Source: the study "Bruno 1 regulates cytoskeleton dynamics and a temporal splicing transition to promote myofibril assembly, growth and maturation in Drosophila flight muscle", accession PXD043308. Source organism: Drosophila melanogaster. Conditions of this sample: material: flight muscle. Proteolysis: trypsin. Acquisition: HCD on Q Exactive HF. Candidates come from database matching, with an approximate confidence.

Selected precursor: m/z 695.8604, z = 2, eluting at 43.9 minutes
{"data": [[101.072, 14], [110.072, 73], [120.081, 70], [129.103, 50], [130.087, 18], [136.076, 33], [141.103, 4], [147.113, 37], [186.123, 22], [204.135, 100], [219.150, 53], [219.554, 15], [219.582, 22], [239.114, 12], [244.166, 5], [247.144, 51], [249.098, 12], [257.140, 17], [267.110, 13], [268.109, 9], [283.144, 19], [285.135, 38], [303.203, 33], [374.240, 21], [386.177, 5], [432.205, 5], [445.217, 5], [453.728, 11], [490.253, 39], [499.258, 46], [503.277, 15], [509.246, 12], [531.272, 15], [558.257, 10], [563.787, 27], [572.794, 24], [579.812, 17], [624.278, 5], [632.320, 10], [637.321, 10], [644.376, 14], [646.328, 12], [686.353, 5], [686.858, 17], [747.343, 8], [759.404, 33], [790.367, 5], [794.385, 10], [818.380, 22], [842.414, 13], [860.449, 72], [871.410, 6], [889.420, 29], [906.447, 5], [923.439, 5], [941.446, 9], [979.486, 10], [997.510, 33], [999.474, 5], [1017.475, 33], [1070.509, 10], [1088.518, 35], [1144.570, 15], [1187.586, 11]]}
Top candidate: VFFHTDAAQAVGK 99%
Elemental formula: C64H95N17O18 | Precursor mass error: +1.5 ppm | Share of listed intensity explained: 84% | Protein's organism: Drosophila melanogaster
Matched peaks:
ion	m/z
y1	147.113
y2	204.135
y3	303.203
y4	374.240
y7	644.376
y8	759.404
y9	860.449
y10	997.510
y10++	499.258
y11	1144.570
y11++	572.794
y12++	646.328
b2	247.144
b4	531.272
b5	632.320
b6	747.343
b7	818.380
b8	889.420
b8++	445.217
b9	1017.475
b9++	509.246
b10	1088.518
b11	1187.586
y1-H2O	129.103
y1-NH3	130.087
y2-H2O	186.123
y10-H2O	979.486
y10-H2O++	490.253
y11-H2O++	563.787
y12-H2O++	637.321
b8-H2O	871.410
b9-H2O	999.474
b10-H2O	1070.509
a2	219.150
a4	503.277
parent-H2O++	686.858
HT internal	239.114
FH-CO internal	257.140
FH internal	285.135
FFH internal	432.205
immonium Q	101.072
immonium H	110.072
immonium F	120.081